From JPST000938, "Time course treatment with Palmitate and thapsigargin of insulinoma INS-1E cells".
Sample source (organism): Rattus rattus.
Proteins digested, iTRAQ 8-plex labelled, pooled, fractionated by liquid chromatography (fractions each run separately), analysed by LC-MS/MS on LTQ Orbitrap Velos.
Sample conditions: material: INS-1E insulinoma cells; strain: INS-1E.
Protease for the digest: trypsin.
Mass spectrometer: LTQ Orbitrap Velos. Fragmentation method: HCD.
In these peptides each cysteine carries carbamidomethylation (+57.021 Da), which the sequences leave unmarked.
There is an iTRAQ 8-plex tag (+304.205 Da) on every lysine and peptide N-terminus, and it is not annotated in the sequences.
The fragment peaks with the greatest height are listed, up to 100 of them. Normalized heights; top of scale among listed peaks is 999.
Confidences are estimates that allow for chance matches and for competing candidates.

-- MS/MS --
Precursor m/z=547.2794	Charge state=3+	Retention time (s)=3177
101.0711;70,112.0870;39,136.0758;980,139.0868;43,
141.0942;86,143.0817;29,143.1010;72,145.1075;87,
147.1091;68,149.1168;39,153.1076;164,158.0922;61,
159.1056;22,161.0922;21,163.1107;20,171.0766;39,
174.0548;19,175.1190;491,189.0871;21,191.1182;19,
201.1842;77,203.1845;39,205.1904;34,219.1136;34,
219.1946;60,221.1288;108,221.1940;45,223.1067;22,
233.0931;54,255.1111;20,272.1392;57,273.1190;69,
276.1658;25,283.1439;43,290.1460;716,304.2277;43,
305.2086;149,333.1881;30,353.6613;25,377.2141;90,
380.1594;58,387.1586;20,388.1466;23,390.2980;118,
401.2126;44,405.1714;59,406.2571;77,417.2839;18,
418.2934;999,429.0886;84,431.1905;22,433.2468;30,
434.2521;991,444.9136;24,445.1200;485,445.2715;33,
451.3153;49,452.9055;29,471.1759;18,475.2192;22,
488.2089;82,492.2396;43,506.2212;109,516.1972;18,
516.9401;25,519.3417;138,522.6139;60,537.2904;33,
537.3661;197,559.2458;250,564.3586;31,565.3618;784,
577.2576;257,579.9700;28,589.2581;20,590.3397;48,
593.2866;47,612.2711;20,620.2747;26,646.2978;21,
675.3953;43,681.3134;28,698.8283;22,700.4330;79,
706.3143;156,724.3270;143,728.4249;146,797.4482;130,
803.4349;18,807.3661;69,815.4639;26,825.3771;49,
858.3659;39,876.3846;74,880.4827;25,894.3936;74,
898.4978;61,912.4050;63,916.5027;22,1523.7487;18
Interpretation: LFYSTFATDDR
Probability correct: 0.99
Also possible: nothing close
Modifications: only the fixed ones
Molecular formula: C68[13C]7H110N17[15N]O23
Calculated mass: 1638.8196 Da
Mass error: -2.0 ppm
Intensity explained: 61%
Bond coverage: 10 of 10
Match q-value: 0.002
Protein match: Enoyl-CoA hydratase, mitochondrial (Echs1, P14604)
Location: 262-272
Precursor neutral mass: 1638.816 Da
Peak annotations: imm R-NH3 112.0870; imm Y 136.0758; y1-NH3 158.0922; internal ST-CO 161.0922; internal ST-H2O 171.0766; y1 175.1190; internal ST 189.0871; internal FA-CO 191.1182; internal FA 219.1136; y2-H2O 272.1392; y2-NH3 273.1190; y2 290.1460; tag ion 305.2086; y6-H2O²⁺ 353.6613; y3-H2O 387.1586; y3-NH3 388.1466; a1 390.2980; y3 405.1714; b1 418.2934; y4-H2O 488.2089; y4 506.2212; a2 537.3661; y5-H2O 559.2458; b2 565.3618; y5 577.2576; a3 700.4330; y6-H2O 706.3143; y6 724.3270; b3 728.4249; b4-H2O 797.4482; y7-H2O 807.3661; b4 815.4639; y7 825.3771; y8-H2O 894.3936; b5-H2O 898.4978; y8 912.4050; b5 916.5027